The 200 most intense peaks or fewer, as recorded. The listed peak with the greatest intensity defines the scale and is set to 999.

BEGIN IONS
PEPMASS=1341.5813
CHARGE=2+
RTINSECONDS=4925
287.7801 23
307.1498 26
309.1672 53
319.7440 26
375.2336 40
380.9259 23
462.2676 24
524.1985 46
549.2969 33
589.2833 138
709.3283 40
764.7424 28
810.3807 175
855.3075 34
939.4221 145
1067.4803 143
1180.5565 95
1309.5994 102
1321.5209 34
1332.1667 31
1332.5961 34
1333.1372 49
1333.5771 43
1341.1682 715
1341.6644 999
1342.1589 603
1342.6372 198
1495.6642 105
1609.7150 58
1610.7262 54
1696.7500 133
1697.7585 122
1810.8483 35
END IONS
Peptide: FSSSDFSDLSNGEELQETC[Carbamidomethyl]SSSLR
Reliability: near certain, 99%
Also possible: none in contention
Calculated monoisotopic mass: 2681.1399 Da; Protein match: Nuclear autoantigen Sp-100 (SP100, P23497); Protein positions: 450-473; Protein's organism: Homo sapiens; Neutral mass: 2681.148 Da; Order not fixed by the main ion series: F1-D5, F6-L9, G12-E13, S22-R24
Annotated peaks: 810.38 y7; 939.42 y8; 1067.48 y9; 1696.75 y15; 1697.76 y15 13C; 1495.66 y13; 1309.60 y11; 1180.56 y10; 1609.72 y14; 1610.73 y14 13C; 524.20 b5; 375.23 y3; 709.33 y6; 1332.60 parent-H2O²⁺; 855.31 b8-H2O; 549.30 y5; 462.27 y4

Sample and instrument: Sampled organism(s): Homo sapiens. Experimental condition: strain: U2OS; treatment: untreated; time: 0 h; extract: His10-SUMO-2 conjugate purification (denaturing). Peptides were produced with trypsin as the protease. Which fragmentation method? HCD.